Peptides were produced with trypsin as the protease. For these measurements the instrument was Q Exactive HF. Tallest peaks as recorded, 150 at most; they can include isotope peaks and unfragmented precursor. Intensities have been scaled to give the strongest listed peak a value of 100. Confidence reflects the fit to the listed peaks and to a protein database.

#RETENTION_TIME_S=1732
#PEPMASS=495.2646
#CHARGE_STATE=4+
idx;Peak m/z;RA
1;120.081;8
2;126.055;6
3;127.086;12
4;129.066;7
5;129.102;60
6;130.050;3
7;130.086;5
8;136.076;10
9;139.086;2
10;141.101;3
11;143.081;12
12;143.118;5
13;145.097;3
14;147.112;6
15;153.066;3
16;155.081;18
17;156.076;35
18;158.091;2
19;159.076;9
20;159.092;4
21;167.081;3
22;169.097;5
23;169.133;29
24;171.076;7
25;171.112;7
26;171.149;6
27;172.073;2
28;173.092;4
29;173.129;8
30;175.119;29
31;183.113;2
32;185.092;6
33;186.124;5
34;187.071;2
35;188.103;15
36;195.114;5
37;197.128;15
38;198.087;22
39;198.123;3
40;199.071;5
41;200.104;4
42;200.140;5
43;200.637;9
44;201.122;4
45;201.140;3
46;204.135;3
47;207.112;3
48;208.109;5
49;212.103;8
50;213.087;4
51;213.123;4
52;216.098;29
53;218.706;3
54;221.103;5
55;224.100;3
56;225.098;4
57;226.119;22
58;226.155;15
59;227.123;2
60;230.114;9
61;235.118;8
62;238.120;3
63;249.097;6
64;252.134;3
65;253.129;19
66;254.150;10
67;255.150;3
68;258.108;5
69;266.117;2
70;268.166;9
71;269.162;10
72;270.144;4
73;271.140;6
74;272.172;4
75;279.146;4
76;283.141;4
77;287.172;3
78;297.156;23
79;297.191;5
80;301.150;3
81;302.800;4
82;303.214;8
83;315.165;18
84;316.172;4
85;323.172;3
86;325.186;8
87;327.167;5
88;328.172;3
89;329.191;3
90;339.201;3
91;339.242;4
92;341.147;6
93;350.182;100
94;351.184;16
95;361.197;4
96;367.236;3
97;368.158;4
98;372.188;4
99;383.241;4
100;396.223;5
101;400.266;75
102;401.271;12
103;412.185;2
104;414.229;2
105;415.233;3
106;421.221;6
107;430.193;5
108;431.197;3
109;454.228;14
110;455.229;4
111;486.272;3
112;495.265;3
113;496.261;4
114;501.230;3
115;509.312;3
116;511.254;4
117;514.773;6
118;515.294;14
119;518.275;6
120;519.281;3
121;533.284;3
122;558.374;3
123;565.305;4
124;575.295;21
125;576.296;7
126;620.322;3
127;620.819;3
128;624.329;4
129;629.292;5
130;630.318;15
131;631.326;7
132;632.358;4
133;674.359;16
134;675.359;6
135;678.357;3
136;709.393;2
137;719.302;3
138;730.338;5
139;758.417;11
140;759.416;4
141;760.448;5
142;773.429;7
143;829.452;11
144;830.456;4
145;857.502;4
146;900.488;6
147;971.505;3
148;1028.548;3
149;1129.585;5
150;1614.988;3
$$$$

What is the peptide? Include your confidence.
IGPVAADPQTGAAAKDDPKR
Match probability: 0.99

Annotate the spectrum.
a2 143.118; y1-NH3 158.091; b2 171.112; y1 175.119; internal GAA 200.104; y3++ 200.637; y3++ iso1 201.140; internal TGA-H2O 212.103; internal TGA 230.114; internal GPV 254.150; internal AAD 258.108; b3 268.166; internal GAAA 271.140; internal TGAA 301.150; y2 303.214; internal AKD 315.165; internal AKD iso1 316.172; internal GPVA 325.186; internal PQT 327.167; internal PQT iso1 328.172; internal PVAA 339.201; a4 339.242; internal DPQ 341.147; b4 367.236; y3-NH3 383.241; y3 400.266; y3 iso1 401.271; internal ADPQ 412.185; y7++ 415.233; internal AKDD 430.193; internal AKDD iso1 431.197; internal PVAAD 454.228; internal PVAAD iso1 455.229; y9++ 486.272; prec++++ 495.265; b6 509.312; y10++ 514.773; y4 515.294; y11++ 565.305; y12-H2O++ 620.322; y12-H2O++ iso1 620.819; b7 624.329; y5 630.318; y5 iso1 631.326; y6 758.417; y6 iso1 759.416; y7 829.452; y7 iso1 830.456; y8 900.488; y10 1028.548; y11 1129.585

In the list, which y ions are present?
y1, y2, y3, y4, y5, y6, y7, y8, y9, y10 and y11.

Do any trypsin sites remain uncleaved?
The chain stayed uncut after K15 and K19, which makes 2.

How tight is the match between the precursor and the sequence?
Expected m/z 495.2643; deviation +0.7 ppm.